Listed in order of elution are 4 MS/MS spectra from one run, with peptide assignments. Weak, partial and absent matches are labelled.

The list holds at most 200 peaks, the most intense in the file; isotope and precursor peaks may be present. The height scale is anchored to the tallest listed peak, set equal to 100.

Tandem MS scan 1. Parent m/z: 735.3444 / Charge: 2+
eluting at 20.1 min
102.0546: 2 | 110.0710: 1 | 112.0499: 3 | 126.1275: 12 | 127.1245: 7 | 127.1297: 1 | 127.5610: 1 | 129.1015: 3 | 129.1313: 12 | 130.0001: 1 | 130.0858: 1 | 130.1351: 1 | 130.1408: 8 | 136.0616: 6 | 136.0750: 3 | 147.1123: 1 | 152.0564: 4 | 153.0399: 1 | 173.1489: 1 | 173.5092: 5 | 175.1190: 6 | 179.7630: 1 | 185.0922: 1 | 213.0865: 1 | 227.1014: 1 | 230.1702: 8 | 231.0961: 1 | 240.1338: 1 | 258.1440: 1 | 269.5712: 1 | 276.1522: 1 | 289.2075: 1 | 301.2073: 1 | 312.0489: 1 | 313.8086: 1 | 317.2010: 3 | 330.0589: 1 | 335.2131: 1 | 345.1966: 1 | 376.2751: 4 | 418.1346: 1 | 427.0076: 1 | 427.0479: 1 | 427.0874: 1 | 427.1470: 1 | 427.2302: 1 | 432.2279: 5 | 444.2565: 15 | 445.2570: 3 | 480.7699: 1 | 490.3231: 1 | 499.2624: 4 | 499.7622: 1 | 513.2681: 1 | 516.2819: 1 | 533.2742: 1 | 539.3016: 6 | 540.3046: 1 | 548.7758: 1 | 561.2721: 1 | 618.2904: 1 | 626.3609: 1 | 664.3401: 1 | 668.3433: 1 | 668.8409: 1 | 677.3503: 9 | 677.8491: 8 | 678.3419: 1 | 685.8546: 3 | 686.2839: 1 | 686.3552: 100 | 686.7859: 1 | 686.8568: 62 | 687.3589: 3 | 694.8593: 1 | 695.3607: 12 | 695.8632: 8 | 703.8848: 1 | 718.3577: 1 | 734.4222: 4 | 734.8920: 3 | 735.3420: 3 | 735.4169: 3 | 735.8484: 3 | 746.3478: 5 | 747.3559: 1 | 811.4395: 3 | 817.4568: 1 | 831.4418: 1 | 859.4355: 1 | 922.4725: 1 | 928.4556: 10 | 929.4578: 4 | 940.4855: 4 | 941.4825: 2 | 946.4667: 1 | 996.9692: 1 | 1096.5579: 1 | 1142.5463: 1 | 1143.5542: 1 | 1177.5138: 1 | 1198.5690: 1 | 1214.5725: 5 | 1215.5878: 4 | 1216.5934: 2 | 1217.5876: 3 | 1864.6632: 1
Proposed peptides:
1. (+229.16)-SDEGQLS(+79.97)PATR (prob. 99%)
Chemical formula: C54[13C]4H98N16[15N]O25P
Precursor mass error: -1.3 ppm
Species: Homo sapiens
Matched peaks:
* 102.0546 = Imm-E
* 126.1275 = reporter
* 127.1245 = reporter
* 127.1297 = reporter
* 129.1313 = reporter
* 130.1351 = reporter
* 130.1408 = reporter
* 175.1190 = y1
* 230.1702 = whole tag
* 289.2075 = a1
* 317.2010 = b1
* 427.2302 = y4-NH3
* 432.2279 = b2
* 444.2565 = y4
* 445.2570 = y4 M+1
* 513.2681 = y5-H3PO4
* 533.2742 = a3
* 561.2721 = b3
* 618.2904 = b4
* 626.3609 = y6-H3PO4
* 686.3552 = prec-H3PO4 2+
* 686.8568 = prec-H3PO4 2+ M+1
* 687.3589 = prec-H3PO4 2+ M+2
* 718.3577 = a5
* 735.3420 = prec 2+
* 735.8484 = prec 2+ M+1
* 746.3478 = b5
* 747.3559 = b5 M+1
* 811.4395 = y8-H3PO4
* 831.4418 = a6
* 859.4355 = b6
* 928.4556 = b7-H3PO4
* 929.4578 = b7-H3PO4 M+1
* 940.4855 = y9-H3PO4
* 941.4825 = y9-H3PO4 M+1
* 1096.5579 = b9-H3PO4

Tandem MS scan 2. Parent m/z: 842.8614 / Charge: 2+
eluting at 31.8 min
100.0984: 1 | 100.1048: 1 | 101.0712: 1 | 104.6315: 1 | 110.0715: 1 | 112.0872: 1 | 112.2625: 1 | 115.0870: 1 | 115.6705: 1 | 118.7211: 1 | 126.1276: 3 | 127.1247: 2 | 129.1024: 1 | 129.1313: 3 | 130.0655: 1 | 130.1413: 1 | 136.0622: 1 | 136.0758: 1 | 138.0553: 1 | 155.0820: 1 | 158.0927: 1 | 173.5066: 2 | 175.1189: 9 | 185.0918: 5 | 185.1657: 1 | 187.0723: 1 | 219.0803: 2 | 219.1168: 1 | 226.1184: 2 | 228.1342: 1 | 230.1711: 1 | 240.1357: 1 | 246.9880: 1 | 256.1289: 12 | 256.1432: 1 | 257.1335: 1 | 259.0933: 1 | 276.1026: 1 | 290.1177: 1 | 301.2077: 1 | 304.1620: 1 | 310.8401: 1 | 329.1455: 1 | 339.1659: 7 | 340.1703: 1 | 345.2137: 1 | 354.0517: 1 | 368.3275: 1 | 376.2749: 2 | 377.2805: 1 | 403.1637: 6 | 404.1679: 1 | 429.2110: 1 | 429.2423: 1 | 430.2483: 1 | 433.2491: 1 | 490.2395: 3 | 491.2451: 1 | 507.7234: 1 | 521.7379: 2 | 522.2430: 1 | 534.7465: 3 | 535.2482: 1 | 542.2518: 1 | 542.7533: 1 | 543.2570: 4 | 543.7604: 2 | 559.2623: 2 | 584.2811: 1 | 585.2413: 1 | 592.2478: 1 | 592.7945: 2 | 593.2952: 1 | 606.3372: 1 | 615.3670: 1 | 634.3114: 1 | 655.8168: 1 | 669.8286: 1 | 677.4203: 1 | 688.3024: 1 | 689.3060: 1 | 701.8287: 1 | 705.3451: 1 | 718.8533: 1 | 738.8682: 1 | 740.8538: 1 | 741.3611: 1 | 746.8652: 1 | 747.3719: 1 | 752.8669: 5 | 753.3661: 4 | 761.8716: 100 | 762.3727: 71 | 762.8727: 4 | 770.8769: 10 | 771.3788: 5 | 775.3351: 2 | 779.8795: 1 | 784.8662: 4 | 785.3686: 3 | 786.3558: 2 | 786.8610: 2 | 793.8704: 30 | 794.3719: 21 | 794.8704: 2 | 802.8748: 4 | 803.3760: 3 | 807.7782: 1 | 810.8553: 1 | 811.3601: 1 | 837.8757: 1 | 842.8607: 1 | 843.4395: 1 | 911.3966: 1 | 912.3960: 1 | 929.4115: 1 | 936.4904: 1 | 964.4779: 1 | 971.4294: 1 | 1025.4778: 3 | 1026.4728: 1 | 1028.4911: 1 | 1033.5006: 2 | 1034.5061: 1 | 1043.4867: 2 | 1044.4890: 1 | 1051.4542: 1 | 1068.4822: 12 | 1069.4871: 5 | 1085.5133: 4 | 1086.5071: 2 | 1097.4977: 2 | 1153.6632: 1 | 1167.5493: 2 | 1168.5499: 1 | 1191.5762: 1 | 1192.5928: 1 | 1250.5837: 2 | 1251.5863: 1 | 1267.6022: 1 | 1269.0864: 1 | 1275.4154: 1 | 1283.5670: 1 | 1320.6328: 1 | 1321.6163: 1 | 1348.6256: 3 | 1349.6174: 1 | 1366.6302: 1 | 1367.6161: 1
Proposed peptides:
1. (+42.01)-AAAM(+15.99)VPGRSES(+79.97)WER (prob. 90%)
2. (+42.01)-AAAM(+15.99)VPGRS(+79.97)ESWER (prob. 10%)
Localization is not certain.
Chemical formula: C67H106N21O26PS
Precursor mass error: +0.4 ppm
Species: Homo sapiens
Matched peaks for the first candidate:
* 112.0872 = Imm-R-NH3
* 126.1276 = reporter
* 127.1247 = reporter
* 129.1313 = reporter
* 130.1413 = reporter
* 158.0927 = y1-NH3
* 175.1189 = y1
* 185.0918 = b2
* 228.1342 = a3
* 256.1289 = b3
* 257.1335 = b3 M+1
* 290.1177 = int. AAM(+15.99)
* 304.1620 = y2
* 339.1659 = b4-CH4SO
* 340.1703 = b4-CH4SO M+1
* 403.1637 = b4
* 404.1679 = b4 M+1
* 490.2395 = y3
* 491.2451 = y3 M+1
* 543.2570 = y9-H3PO4 2+
* 543.7604 = y9-H3PO4 2+ M+1
* 559.2623 = y4-H3PO4
* 592.2478 = y9 2+
* 592.7945 = y10-H3PO4 2+
* 593.2952 = y10-H3PO4 2+ M+1
* 688.3024 = y5-H3PO4
* 689.3060 = y5-H3PO4 M+1
* 701.8287 = y12-H3PO4 2+
* 775.3351 = y6-H3PO4
* 793.8704 = prec-H3PO4 2+
* 794.3719 = prec-H3PO4 2+ M+1
* 794.8704 = prec-H3PO4 2+ M+2
* 810.8553 = prec-CH4SO 2+
* 811.3601 = prec-CH4SO 2+ M+1
* 842.8607 = prec 2+
* 964.4779 = b10-CH4SO
* 1028.4911 = b10
* 1085.5133 = y9-H3PO4
* 1086.5071 = y9-H3PO4 M+1
* 1097.4977 = b11-H3PO4

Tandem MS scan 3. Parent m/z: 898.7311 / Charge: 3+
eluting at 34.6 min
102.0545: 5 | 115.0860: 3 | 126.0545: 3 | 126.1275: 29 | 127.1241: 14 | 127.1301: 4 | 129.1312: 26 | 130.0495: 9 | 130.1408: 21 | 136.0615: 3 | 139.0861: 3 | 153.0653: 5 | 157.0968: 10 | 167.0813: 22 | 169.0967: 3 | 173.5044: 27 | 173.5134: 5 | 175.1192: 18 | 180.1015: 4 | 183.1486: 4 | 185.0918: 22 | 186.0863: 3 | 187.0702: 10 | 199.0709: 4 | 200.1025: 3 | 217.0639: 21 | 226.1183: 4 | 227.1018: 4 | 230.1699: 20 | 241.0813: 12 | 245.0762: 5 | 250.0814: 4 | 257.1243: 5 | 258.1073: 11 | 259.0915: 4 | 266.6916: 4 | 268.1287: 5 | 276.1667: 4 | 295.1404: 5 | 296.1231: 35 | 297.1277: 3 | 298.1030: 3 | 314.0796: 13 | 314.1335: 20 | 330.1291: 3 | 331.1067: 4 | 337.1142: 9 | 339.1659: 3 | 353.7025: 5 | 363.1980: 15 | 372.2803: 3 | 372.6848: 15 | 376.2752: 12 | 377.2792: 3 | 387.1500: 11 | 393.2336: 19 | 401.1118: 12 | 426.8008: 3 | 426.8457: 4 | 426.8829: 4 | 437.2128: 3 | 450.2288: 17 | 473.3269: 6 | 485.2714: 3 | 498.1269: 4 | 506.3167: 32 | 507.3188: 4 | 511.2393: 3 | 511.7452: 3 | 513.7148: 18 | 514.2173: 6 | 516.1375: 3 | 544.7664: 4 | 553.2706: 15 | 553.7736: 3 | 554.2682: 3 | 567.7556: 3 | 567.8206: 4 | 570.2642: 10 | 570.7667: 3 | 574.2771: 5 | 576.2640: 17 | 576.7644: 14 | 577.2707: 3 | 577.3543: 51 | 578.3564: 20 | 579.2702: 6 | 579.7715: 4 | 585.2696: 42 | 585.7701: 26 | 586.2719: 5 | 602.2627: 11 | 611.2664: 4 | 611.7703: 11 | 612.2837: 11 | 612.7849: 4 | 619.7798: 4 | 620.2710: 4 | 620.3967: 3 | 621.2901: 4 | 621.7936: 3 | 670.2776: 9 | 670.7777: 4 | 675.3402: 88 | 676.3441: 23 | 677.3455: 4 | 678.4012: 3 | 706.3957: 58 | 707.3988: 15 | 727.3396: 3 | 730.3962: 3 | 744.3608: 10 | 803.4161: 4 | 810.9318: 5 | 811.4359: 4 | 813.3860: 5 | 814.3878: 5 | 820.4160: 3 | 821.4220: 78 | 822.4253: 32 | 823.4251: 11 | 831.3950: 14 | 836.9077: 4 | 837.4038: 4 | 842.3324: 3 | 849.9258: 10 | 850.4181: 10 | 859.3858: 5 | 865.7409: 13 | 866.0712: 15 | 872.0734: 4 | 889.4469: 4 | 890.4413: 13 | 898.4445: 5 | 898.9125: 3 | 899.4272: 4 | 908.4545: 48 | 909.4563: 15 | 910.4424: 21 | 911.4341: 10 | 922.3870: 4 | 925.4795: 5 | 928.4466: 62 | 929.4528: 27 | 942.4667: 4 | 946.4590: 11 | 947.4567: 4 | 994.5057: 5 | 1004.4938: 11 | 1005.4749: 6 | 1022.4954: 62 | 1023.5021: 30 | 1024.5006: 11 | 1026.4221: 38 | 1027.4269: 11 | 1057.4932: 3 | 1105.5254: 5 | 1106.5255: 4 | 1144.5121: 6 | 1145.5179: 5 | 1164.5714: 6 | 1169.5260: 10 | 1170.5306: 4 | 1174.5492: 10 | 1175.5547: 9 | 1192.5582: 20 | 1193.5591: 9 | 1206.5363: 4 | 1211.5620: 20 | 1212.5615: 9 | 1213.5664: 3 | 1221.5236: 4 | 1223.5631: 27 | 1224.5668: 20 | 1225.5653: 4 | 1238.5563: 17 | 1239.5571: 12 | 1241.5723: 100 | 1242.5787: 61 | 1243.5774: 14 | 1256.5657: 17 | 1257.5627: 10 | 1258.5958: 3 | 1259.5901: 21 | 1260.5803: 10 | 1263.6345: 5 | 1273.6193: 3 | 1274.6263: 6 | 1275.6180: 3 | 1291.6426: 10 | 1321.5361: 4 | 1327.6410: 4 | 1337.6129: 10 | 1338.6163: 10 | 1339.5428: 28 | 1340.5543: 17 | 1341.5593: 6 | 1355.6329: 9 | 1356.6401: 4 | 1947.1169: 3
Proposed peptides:
1. (+229.16)-YLAEDSNM(+15.99)SVPSEPSS(+79.97)PQSSTR (prob. 98%)
Chemical formula: C105[13C]4H174N28[15N]O46PS
Precursor mass error: -0.6 ppm
Species: Homo sapiens
Matched peaks:
* 102.0545 = Imm-E
* 126.1275 = reporter
* 127.1241 = reporter
* 127.1301 = reporter
* 129.1312 = reporter
* 130.1408 = reporter
* 157.0968 = int. PS-CO
* 167.0813 = int. PS-H2O
* 175.1192 = y1
* 185.0918 = int. PS
* 226.1183 = int. PQ
* 227.1018 = int. EP
* 230.1699 = whole tag
* 245.0762 = int. ED
* 276.1667 = y2
* 296.1231 = int. PSE-H2O
* 297.1277 = int. PSE-H2O M+1
* 314.1335 = int. PSE
* 363.1980 = y3
* 372.6848 = y7-H3PO4 2+
* 393.2336 = b1
* 450.2288 = y4
* 506.3167 = b2
* 507.3188 = b2 M+1
* 513.7148 = y9 2+
* 514.2173 = y9 2+ M+1
* 577.3543 = b3
* 578.3564 = b3 M+1
* 621.2901 = y12-H3PO4 2+
* 621.7936 = y12-H3PO4 2+ M+1
* 670.2776 = y12 2+
* 670.7777 = y12 2+ M+1
* 675.3402 = y6
* 676.3441 = y6 M+1
* 677.3455 = y6 M+2
* 678.4012 = a4
* 706.3957 = b4
* 707.3988 = b4 M+1
* 744.3608 = y7-H3PO4
* 803.4161 = b5-H2O
* 821.4220 = b5
* 822.4253 = b5 M+1
* 823.4251 = b5 M+2
* 831.3950 = y8-H3PO4
* 842.3324 = y7
* 890.4413 = b6-H2O
* 908.4545 = b6
* 909.4563 = b6 M+1
* 928.4466 = y9-H3PO4
* 929.4528 = y9-H3PO4 M+1
* 994.5057 = a7
* 1004.4938 = b7-H2O
* 1005.4749 = b7-NH3
* 1022.4954 = b7
* 1023.5021 = b7 M+1
* 1024.5006 = b7 M+2
* 1026.4221 = y9
* 1027.4269 = y9 M+1
* 1057.4932 = y10-H3PO4
* 1144.5121 = y11-H3PO4
* 1145.5179 = y11-H3PO4 M+1
* 1169.5260 = b8
* 1170.5306 = b8 M+1
* 1192.5582 = b9-CH4SO
* 1193.5591 = b9-CH4SO M+1
* 1238.5563 = b9-H2O
* 1239.5571 = b9-H2O M+1
* 1241.5723 = y12-H3PO4
* 1242.5787 = y12-H3PO4 M+1
* 1243.5774 = y12-H3PO4 M+2
* 1256.5657 = b9
* 1257.5627 = b9 M+1
* 1321.5361 = y12-H2O
* 1327.6410 = a10
* 1337.6129 = b10-H2O
* 1338.6163 = b10-H2O M+1
* 1339.5428 = y12
* 1340.5543 = y12 M+1
* 1341.5593 = y12 M+2
* 1355.6329 = b10
* 1356.6401 = b10 M+1

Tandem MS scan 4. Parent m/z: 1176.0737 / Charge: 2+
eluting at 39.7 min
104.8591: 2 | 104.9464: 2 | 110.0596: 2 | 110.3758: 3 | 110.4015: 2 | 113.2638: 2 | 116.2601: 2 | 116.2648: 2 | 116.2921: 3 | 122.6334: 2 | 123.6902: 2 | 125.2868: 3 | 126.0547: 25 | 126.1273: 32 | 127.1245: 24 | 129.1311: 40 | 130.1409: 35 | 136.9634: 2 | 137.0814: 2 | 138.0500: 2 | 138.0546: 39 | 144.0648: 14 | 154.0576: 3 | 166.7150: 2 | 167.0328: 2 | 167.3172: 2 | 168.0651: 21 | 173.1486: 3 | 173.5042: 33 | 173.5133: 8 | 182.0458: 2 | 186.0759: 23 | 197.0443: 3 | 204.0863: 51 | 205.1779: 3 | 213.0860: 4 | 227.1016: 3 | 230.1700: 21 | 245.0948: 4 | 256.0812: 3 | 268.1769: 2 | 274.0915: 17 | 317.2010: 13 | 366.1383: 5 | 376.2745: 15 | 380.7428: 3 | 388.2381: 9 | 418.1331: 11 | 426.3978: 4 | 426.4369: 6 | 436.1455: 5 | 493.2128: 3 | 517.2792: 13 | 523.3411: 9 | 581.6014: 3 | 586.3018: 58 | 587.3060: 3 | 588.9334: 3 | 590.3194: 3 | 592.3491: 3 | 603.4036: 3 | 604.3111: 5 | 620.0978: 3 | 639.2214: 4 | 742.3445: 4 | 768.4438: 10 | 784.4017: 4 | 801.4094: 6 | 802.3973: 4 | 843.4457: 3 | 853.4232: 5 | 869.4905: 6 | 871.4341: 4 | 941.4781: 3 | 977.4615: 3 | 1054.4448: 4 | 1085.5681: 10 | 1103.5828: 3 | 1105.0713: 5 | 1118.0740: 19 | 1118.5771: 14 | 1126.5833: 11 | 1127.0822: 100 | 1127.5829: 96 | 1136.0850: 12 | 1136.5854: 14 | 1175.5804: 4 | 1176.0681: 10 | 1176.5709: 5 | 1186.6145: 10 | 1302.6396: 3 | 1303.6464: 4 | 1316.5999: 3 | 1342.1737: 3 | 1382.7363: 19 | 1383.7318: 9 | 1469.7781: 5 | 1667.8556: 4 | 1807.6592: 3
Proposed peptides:
1. (+229.16)-SAES(+79.97)PTSPVTSETGSTFK(+229.16) (prob. 65%)
2. (+229.16)-SAESPT(+79.97)SPVTSETGSTFK(+229.16) (prob. 20%)
3. (+229.16)-SAESPTS(+79.97)PVTSETGSTFK(+229.16) (prob. 10%)
Localization is not certain.
Species: Homo sapiens
Matched peaks for the first candidate:
* 126.1273 = reporter
* 127.1245 = reporter
* 129.1311 = reporter
* 130.1409 = reporter
* 230.1700 = whole tag
* 317.2010 = b1
* 376.2745 = y1
* 388.2381 = b2
* 517.2792 = b3
* 523.3411 = y2
* 586.3018 = b4-H3PO4
* 587.3060 = b4-H3PO4 M+1
* 768.4438 = y5
* 784.4017 = b6-H3PO4
* 869.4905 = y6
* 871.4341 = b7-H3PO4
* 1085.5681 = y8
* 1127.0822 = prec-H3PO4 2+
* 1127.5829 = prec-H3PO4 2+ M+1
* 1176.0681 = prec 2+
* 1176.5709 = prec 2+ M+1
* 1186.6145 = y9
* 1382.7363 = y11
* 1383.7318 = y11 M+1
* 1469.7781 = y12
* 1667.8556 = y14

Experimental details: The sample under study is from Homo sapiens. The proteins had been digested by trypsin. These are HCD spectra acquired on LTQ Orbitrap.